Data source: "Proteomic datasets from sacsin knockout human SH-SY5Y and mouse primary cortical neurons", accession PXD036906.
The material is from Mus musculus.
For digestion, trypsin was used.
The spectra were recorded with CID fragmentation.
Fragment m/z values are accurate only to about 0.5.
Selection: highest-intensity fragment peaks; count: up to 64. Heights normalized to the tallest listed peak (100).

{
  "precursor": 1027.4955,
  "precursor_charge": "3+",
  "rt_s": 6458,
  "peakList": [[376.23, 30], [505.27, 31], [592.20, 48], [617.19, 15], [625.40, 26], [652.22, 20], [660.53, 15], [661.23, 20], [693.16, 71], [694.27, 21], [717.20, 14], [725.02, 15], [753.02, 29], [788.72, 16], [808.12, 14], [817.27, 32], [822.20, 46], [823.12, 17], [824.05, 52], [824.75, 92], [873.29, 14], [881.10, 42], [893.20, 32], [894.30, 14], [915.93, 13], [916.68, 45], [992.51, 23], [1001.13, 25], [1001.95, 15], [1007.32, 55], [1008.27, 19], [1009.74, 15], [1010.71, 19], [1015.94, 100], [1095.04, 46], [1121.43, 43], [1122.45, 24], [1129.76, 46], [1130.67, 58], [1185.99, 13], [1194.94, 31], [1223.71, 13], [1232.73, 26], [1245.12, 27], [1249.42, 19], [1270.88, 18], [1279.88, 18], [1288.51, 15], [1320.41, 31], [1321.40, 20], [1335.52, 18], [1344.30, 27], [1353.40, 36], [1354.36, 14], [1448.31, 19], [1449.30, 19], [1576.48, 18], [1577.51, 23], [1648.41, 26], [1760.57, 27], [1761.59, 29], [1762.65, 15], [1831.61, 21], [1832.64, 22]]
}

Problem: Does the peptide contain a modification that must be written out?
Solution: Yes, the peptide carries carbamidomethylation on C8, carbamidomethylation on C11 and a TMT 6/10/11-plex tag on K26.

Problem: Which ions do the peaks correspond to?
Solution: 376.23 = y1 +K[TMT6plex], 505.27 = y2 +E, 592.20 = y3 +S, 693.16 = y4 +T, 822.20 = y5 +E, 893.20 = y6 +A, 1007.32 = y7 +N, 1121.43 = y8 +N, 1249.42 = y9 +Q, 625.40 = y9 2+, 1320.41 = y10 +A, 717.20 = y11 2+ +L, 817.27 = y13 2+ +QA, 873.29 = y14 2+ +L, 1009.74 = y16 2+ +C[Carbamidomethyl]L, 1232.73 = y20 2+, 617.19 = b6, 1448.31 = b13, 725.02 = b13 2+, 1576.48 = b14 +Q, 788.72 = b14 2+, 824.75 = b15 2+ +A, 1760.57 = b16 +L, 881.10 = b16 2+, 1831.61 = b17 +A, 916.68 = b17 2+, 1129.76 = b21 2+, 1245.12 = b23 2+ +ET, 1288.51 = b24 2+ +S, 1194.94 = b22 2+ or y19-H2O 2+, 1353.40 = y22 2+ or b25 2+, 694.27 = y4 iso1, 823.12 = y5 iso1, 894.30 = y6 iso1, 1008.27 = y7 iso1, 1122.45 = y8 iso1, 1321.40 = y10 iso1, 1449.30 = b13 iso1, 1761.59 = b16 iso1, 1832.64 = b17 iso1

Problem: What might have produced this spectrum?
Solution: TEGSLEGC[Carbamidomethyl]LDC[Carbamidomethyl]LLQALAQNNAETSEK[TMT6plex] (confidence 99%)

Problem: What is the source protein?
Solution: Rap1 GTPase-GDP dissociation stimulator 1 (Rap1gds1, E9Q912), residues 19 to 44; it is shared, with other genes numbering 1.

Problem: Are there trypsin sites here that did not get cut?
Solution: No.

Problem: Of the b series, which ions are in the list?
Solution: b6, b13, b14, b15, b16, b17, b21, b23 and b24.